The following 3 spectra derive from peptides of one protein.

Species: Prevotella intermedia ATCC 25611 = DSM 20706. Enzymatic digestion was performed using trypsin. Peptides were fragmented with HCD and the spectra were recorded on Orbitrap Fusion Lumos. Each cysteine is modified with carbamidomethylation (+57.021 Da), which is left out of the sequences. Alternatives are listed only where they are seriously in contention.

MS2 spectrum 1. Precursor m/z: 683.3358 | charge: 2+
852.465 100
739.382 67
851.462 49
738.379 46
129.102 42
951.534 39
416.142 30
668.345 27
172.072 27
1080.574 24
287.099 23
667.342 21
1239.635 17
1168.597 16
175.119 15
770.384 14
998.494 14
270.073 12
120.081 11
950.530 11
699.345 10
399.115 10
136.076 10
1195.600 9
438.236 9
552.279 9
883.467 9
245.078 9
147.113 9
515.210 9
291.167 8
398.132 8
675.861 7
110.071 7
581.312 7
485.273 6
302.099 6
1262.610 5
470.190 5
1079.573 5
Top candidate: NGDEVIASLYER
Match confidence: 0.99
Assignments: 136.076 -> immonium Y, 172.072 -> b2, 175.119 -> y1, 270.073 -> b3-NH3, 287.099 -> b3, 302.099 -> internal GDE, 398.132 -> b4-H2O, 399.115 -> b4-NH3, 416.142 -> b4, 515.210 -> b5, 667.342 -> y5, 738.379 -> y6, 851.462 -> y7, 950.530 -> y8, 1079.573 -> y9

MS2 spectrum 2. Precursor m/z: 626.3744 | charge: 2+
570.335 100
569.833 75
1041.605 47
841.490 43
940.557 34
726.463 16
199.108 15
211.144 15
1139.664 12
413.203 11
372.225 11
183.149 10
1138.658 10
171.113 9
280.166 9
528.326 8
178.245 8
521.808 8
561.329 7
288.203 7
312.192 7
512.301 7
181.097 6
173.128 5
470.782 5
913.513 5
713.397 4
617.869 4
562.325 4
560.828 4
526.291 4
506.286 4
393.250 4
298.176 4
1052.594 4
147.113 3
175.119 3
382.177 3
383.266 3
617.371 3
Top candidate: IPTVDVVRPGAK
Match confidence: 0.99
Assignments: 147.113 -> y1, 171.113 -> internal PT-CO, 181.097 -> internal PT-H2O, 183.149 -> a2, 199.108 -> internal PT, 211.144 -> b2, 280.166 -> internal PTV-H2O, 298.176 -> internal PTV, 312.192 -> b3, 372.225 -> y4, 393.250 -> b4-H2O, 413.203 -> internal PTVD, 470.782 -> y9++, 512.301 -> y10-H2O++, 526.291 -> b5, 528.326 -> y5, 560.828 -> y11-H2O++, 569.833 -> y11++, 570.335 -> y11++ iso1, 617.371 -> parent-H2O++, 617.869 -> parent-H2O++ iso1, 726.463 -> y7, 841.490 -> y8, 940.557 -> y9, 1041.605 -> y10, 1138.658 -> y11, 1139.664 -> y11 iso1

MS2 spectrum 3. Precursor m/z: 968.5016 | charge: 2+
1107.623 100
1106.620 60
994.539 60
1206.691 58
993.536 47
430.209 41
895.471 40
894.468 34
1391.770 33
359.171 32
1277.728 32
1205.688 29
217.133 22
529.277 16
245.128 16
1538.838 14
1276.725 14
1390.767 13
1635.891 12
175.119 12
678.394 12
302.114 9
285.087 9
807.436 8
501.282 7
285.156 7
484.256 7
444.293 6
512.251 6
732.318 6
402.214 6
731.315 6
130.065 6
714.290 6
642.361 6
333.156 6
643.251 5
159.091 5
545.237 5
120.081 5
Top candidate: WDPFNAVIVSEYAGVLR
Match confidence: 0.99
Assignments: 120.081 -> immonium F, 159.091 -> immonium W, 175.119 -> y1, 285.156 -> internal NAV, 302.114 -> b2, 333.156 -> internal FNA, 359.171 -> internal PFN, 430.209 -> internal PFNA, 444.293 -> y4, 529.277 -> internal PFNAV, 642.361 -> internal PFNAVI, 643.251 -> b5-NH3, 678.394 -> y6, 714.290 -> b6-NH3, 731.315 -> b6, 807.436 -> y7, 894.468 -> y8, 993.536 -> y9, 1106.620 -> y10, 1205.688 -> y11, 1276.725 -> y12, 1390.767 -> y13

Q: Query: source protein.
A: DNA-directed RNA polymerase subunit beta' (rpoC, A0A2G9IHY2).

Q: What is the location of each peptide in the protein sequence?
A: NGDEVIASLYER (838-849), WDPFNAVIVSEYAGVLR (1036-1052), IPTVDVVRPGAK (1086-1097).

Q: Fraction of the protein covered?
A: The covered part amounts to 41 of 1454 residues (3%).